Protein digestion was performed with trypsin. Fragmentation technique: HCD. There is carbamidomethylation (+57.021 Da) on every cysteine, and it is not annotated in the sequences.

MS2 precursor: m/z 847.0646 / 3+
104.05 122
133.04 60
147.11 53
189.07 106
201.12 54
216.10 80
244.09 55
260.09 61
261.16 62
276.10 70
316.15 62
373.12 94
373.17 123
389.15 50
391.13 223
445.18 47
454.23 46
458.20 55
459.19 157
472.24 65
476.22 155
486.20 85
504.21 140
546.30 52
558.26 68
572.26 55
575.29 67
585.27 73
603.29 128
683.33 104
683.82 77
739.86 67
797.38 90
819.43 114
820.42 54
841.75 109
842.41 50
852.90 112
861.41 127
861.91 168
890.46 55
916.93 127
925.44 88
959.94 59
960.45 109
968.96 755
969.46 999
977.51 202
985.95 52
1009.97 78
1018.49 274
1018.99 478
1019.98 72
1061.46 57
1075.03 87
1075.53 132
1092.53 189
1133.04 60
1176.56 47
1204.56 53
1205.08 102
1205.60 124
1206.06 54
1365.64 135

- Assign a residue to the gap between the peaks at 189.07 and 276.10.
  Gap 87.03: serine (S), residue mass 87.03.

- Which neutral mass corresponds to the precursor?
  (m/z − 1.00728) × 3 = 2538.172 Da.

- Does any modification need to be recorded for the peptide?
  No, nothing to report.

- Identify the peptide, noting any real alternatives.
  MGSDLVSQQDICIDSASSVRENK
ID confidence: 99%

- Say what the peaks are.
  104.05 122 imm M
133.04 60 imm C(cam)
147.11 53 y1
189.07 106 b2
201.12 54 ?
216.10 80 internal SQ
244.09 55 internal QD
260.09 61 internal GSD
261.16 62 y2
276.10 70 b3
316.15 62 internal SDL
373.12 94 b4-H2O
373.17 123 y3-NH3
389.15 50 internal DIC
391.13 223 b4
445.18 47 ?
454.23 46 ?
458.20 55 ?
459.19 157 internal SQQD
472.24 65 ?
476.22 155 a5
486.20 85 b5-H2O
504.21 140 b5
546.30 52 y4
558.26 68 ?
572.26 55 ?
575.29 67 a6
585.27 73 b6-H2O
603.29 128 b6
683.33 104 y12++
683.82 77 ?
739.86 67 y13++
797.38 90 y14++
819.43 114 y7
820.42 54 ?
841.75 109 ?
842.41 50 ?
852.90 112 y15-NH3++
861.41 127 y15++
861.91 168 y15++ isotope
890.46 55 y8
916.93 127 y16-NH3++
925.44 88 y16++
959.94 59 y17-H2O++
960.45 109 y17-NH3++
968.96 755 y17++
969.46 999 y17++ isotope
977.51 202 y9
985.95 52 ?
1009.97 78 y18-NH3++
1018.49 274 y18++
1018.99 478 y18++ isotope
1019.98 72 ?
1061.46 57 b10
1075.03 87 y19++
1075.53 132 y19++ isotope
1092.53 189 y10
1133.04 60 ?
1176.56 47 ?
1204.56 53 y22++
1205.08 102 ?
1205.60 124 y11
1206.06 54 ?
1365.64 135 y12

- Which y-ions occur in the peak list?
  y1, y2, y4, y7, y8, y9, y10, y11, y12, y13, y14, y15, y16, y17, y18, y19 and y22.

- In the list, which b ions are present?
  b2, b3, b4, b5, b6 and b10.